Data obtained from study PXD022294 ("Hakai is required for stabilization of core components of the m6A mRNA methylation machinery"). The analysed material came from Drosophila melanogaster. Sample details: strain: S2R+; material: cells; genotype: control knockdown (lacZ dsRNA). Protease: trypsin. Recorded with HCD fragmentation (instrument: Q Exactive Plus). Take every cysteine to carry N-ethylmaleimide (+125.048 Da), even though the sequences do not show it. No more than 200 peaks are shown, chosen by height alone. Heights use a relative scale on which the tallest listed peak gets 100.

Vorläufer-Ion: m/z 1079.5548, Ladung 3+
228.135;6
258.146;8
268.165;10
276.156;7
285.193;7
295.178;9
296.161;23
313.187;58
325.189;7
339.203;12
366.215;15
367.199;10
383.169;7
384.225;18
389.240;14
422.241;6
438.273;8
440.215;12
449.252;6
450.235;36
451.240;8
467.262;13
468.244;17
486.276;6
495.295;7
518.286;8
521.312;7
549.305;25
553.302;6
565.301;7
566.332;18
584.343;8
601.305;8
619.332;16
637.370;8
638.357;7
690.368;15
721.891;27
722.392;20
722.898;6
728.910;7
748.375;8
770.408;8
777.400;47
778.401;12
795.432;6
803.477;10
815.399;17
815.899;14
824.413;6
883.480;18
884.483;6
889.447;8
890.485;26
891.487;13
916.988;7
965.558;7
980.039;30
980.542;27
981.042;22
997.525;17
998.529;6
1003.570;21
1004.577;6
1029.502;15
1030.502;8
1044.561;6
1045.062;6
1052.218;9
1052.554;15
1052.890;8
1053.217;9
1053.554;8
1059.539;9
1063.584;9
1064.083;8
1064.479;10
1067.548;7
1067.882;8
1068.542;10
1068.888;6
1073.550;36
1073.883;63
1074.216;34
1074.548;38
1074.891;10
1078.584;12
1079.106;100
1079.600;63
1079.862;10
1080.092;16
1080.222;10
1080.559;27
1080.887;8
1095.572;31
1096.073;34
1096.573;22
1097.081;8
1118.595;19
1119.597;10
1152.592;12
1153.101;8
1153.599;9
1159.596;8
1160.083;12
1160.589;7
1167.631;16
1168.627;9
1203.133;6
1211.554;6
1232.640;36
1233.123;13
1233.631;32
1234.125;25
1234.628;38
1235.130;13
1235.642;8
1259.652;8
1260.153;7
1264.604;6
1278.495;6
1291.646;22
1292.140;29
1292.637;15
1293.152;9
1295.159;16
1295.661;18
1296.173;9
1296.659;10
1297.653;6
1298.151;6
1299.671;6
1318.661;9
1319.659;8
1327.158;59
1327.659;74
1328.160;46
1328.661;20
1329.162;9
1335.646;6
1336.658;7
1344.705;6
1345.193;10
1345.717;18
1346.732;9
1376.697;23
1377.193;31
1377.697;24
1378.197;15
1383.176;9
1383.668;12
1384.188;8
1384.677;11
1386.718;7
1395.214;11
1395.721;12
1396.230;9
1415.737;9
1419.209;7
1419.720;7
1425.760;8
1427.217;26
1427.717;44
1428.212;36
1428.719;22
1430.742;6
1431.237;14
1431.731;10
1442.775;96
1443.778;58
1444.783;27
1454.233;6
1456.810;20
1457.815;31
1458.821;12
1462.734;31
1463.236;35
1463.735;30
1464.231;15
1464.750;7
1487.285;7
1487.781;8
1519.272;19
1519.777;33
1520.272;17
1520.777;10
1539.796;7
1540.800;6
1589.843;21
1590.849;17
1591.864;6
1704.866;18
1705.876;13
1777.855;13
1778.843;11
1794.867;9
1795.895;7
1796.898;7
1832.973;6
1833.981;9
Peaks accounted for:
y_2 +EK 276.156
y_3 +L 389.240
y_4 +E 518.286
y_5 +T 619.332
y_6 +A 690.368
y_7 +S 777.400
y_8 +L 890.485
y_9 +L 1003.570
y_10 +D 1118.595
y_11 +N 1232.640
y_12 +I 1345.717
y_13 +P 1442.775
y_13 2+ 721.891
y_14 +F 1589.843
y_14 2+ 795.432
y_15 +D 1704.866
y_16 +K 1832.973
y_16 2+ 916.988
y_19 2+ +PLM[Oxidation] 1095.572
y_20 2+ +N 1152.592
y_22 2+ +DY 1291.646
y_23 2+ +A 1327.158
y_24 2+ +V 1376.697
y_25 2+ +T 1427.217
y_26 2+ +A 1462.734
y_27 2+ +L 1519.272
b_3 +QAL 313.187
b_4 +A 384.225
b_6 +TV 584.343
b_8 +AD 770.408
b_15 2+ 824.413
b_16 +F 1794.867
y_2-H2O 258.146
y_13-NH3 1425.760
y_23-CH4SO 2+ 1295.159
y_25-CH4SO 2+ 1395.214
y_26-CH4SO 2+ 1430.742
y_26-NH3 2+ 1454.233
y_27-CH4SO 2+ 1487.285
b_3-H2O 295.178
b_3-NH3 296.161
b_4-H2O 366.215
b_4-NH3 367.199
b_5-H2O 467.262
b_5-NH3 468.244
b_6-H2O 566.332
b_7-H2O 637.370
b_7-NH3 638.357
b_10-H2O 1029.502
b_15-H2O 2+ 815.399
b_16-NH3 1777.855
a_3 285.193
p-H2O 3+ 1073.550
internal IN 228.135
internal NPL 325.189
internal PIND 440.215
internal PLM[Oxidation]K 486.276
internal PINDL 553.302
internal PLM[Oxidation]KD 601.305
internal PLM[Oxidation]KDF 748.375
y_13 2+ M+1 722.392
y_13 2+ M+2 722.898
y_7 M+1 778.401
b_15-H2O 2+ M+1 815.899
y_8 M+1 891.487
y_9 M+1 1004.577
b_10-H2O M+1 1030.502
p-H2O 3+ M+1 1073.883
p-H2O 3+ M+2 1074.216
p-H2O 3+ M+3 1074.548
y_19 2+ M+1 1096.073
y_19 2+ M+2 1096.573
y_19 2+ M+3 1097.081
y_10 M+1 1119.597
y_20 2+ M+1 1153.101
y_20 2+ M+2 1153.599
y_22 2+ M+1 1292.140
y_22 2+ M+2 1292.637
y_23-CH4SO 2+ M+1 1295.661
y_23-CH4SO 2+ M+2 1296.173
y_23 2+ M+1 1327.659
y_23 2+ M+2 1328.160
y_23 2+ M+3 1328.661
y_12 M+1 1346.732
y_24 2+ M+1 1377.193
y_24 2+ M+2 1377.697
y_24 2+ M+3 1378.197
y_25-CH4SO 2+ M+1 1395.721
y_25-CH4SO 2+ M+2 1396.230
y_25 2+ M+1 1427.717
y_25 2+ M+2 1428.212
y_25 2+ M+3 1428.719
y_26-CH4SO 2+ M+1 1431.237
y_26-CH4SO 2+ M+2 1431.731
y_13 M+1 1443.778
y_13 M+2 1444.783
y_26 2+ M+1 1463.236
y_26 2+ M+2 1463.735
y_26 2+ M+3 1464.231
y_27-CH4SO 2+ M+1 1487.781
y_27 2+ M+1 1519.777
y_27 2+ M+2 1520.272
y_27 2+ M+3 1520.777
y_14 M+1 1590.849
y_14 M+2 1591.864
y_15 M+1 1705.876
y_16 M+1 1833.981
Candidates, best first:
  QALATVADYNPLM[Oxidation]KDFPINDLLSATELEK (near certain)
Modified residues: oxidation on M13; Elemental formula: C144H230N34O48S; Calculated monoisotopic mass: 3235.6322 Da; Precursor mass error: +3.2 ppm; Share of listed intensity explained: 64%; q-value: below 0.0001; From protein: Dynein heavy chain, cytoplasmic (Dhc64C, P37276); Residues: 324-352; Order not fixed by the main ion series: Q1-A2, P11-M13, E28-K29